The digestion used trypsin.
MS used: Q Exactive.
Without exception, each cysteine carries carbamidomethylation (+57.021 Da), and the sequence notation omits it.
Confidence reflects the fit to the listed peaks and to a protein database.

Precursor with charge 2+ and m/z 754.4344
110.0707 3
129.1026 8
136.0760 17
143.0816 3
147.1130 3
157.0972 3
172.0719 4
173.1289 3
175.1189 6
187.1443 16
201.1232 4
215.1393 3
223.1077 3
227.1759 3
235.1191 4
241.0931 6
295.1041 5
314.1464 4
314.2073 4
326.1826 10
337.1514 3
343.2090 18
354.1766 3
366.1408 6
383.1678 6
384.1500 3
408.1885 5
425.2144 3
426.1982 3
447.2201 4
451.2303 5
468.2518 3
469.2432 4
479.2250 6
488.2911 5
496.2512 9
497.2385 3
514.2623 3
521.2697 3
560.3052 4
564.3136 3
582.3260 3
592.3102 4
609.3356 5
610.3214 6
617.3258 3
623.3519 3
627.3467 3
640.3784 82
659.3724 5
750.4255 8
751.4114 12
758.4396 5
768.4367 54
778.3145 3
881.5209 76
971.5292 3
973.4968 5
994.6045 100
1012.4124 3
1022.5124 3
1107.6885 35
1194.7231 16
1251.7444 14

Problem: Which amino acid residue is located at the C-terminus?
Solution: That is arginine (R).

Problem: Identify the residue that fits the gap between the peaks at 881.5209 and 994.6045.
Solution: Gap: 113.0836 | Match: leucine or isoleucine (L/I) | Residue mass: 113.0841

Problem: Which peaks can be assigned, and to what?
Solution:
  143.0816 b2
  172.0719 int(NG)
  173.1289 int(SI-28)
  175.1189 y1
  201.1232 int(SI)
  227.1759 int(IL)
  314.1464 b4
  314.2073 int(SIL)
  326.1826 y3-17
  343.2090 y3
  383.1678 b5-18
  384.1500 b5-17
  496.2512 b6-18
  497.2385 b6-17
  514.2623 b6
  609.3356 b7-18
  610.3214 b7-17
  623.3519 y6-17
  627.3467 b7
  640.3784 y6
  750.4255 y7-18
  751.4114 y7-17
  768.4367 y7
  881.5209 y8
  994.6045 y9
  1107.6885 y10
  1194.7231 y11
  1251.7444 y12

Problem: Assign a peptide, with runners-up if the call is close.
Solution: AANGSILIQPSIPAR [0.99]
Probable second peptide in the scan: TIYAPHQENGDYIVVINADK (3+, m/z 754.05): y1 147.1130, b2 215.1393, y4 447.2201, y5 560.3052, y6 659.3724, y7 758.4396